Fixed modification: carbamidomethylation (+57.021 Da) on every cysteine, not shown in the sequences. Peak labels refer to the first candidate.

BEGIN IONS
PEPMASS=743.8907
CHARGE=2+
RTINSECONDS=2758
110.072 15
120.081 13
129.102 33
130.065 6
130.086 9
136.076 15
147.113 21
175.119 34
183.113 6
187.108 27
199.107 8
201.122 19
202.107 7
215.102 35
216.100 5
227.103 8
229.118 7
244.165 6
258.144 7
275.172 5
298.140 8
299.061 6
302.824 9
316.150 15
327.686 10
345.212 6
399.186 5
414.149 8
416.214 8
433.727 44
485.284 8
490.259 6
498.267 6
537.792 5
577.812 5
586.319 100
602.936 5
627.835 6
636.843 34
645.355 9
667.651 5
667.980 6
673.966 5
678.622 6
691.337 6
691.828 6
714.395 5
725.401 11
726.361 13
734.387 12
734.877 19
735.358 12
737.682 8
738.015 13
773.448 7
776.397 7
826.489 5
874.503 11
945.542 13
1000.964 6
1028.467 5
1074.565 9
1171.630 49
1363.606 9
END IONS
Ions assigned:
- 175.119: y1
- 183.113: internal VT-H2O
- 187.108: a2
- 199.107: internal TP
- 201.122: internal VT
- 215.102: b2
- 227.103: internal PE
- 229.118: internal EV
- 258.144: internal KE
- 298.140: b3-H2O
- 316.150: b3
- 399.186: internal TPEA
- 537.792: y9++
- 586.319: y10++
- 627.835: y11-H2O++
- 636.843: y11++
- 645.355: y5
- 773.448: y6
- 874.503: y7
- 945.542: y8
- 1171.630: y10
Best candidate: DVTPEATKEVIER
Match confidence: 99%
Could also be: none
Molecular formula: C63H107N17O24; Protein: Gephyrin (Gphn, Q8BUV3); Protein's organism: Mus musculus; Precursor neutral mass: 1485.767 Da

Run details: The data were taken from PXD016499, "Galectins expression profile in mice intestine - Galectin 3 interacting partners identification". Sample species: Mus musculus. For digestion, trypsin was used. Fragmented using HCD.